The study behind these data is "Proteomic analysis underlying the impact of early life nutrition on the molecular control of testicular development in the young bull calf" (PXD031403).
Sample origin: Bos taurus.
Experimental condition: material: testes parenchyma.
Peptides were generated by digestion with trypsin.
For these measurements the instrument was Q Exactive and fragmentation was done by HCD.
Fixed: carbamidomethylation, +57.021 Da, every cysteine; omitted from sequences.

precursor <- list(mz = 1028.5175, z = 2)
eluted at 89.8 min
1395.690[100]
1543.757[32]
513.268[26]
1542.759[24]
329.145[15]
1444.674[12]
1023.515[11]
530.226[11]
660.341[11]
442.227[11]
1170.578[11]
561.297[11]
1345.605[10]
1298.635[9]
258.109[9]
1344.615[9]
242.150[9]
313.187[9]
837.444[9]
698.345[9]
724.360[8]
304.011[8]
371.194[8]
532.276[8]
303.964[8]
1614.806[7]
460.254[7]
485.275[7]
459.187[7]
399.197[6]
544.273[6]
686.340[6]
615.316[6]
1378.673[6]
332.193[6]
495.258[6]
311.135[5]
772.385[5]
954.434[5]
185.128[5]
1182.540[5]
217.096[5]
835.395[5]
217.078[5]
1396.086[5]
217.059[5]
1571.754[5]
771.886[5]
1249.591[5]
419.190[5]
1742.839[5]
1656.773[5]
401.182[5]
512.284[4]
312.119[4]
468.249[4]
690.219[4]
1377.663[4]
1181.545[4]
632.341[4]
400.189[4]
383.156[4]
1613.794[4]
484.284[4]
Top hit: ALQEAFPGAFGELYTQNAK with an M+1 precursor
Match confidence: 90%
Monoisotopic mass: 2054.0109 Da
Intensity explained: 69%
Backbone bonds with an ion: 13 of 18
Order not fixed by the main ion series: A1-L2, G8-A9, G11-E12, N17-K19
Peak annotations:
1395.690[100] "y13"
1543.757[32] "y14 isotope"
513.268[26] "b5"
1542.759[24] "y14"
329.145[15] "internal QEA"
1444.674[12] "?"
1023.515[11] "y9"
530.226[11] "?"
660.341[11] "b6"
442.227[11] "b4"
1170.578[11] "y10"
561.297[11] "y5"
1345.605[10] "?"
1298.635[9] "y12"
258.109[9] "internal QE"
1344.615[9] "?"
242.150[9] "internal LQ"
313.187[9] "b3"
837.444[9] "y7"
698.345[9] "y13^2+"
724.360[8] "y6"
304.011[8] "?"
371.194[8] "internal LQE"
532.276[8] "?"
303.964[8] "?"
1614.806[7] "y15 isotope"
460.254[7] "y4"
485.275[7] "a5"
459.187[7] "?"
399.197[6] "?"
544.273[6] "y5-17"
686.340[6] "?"
615.316[6] "?"
1378.673[6] "y13-17"
332.193[6] "y3"
495.258[6] "b5-18"
311.135[5] "internal QEA-18"
772.385[5] "y14^2+ isotope"
954.434[5] "?"
185.128[5] "b2"
1182.540[5] "?"
217.096[5] "?"
835.395[5] "?"
217.078[5] "?"
1396.086[5] "?"
217.059[5] "?"
1571.754[5] "?"
771.886[5] "y14^2+"
1249.591[5] "?"
419.190[5] "?"
1742.839[5] "y16"
1656.773[5] "?"
401.182[5] "?"
512.284[4] "?"
312.119[4] "?"
468.249[4] "?"
690.219[4] "?"
1377.663[4] "y13-18"
1181.545[4] "?"
632.341[4] "a6"
400.189[4] "?"
383.156[4] "?"
1613.794[4] "y15"
484.284[4] "?"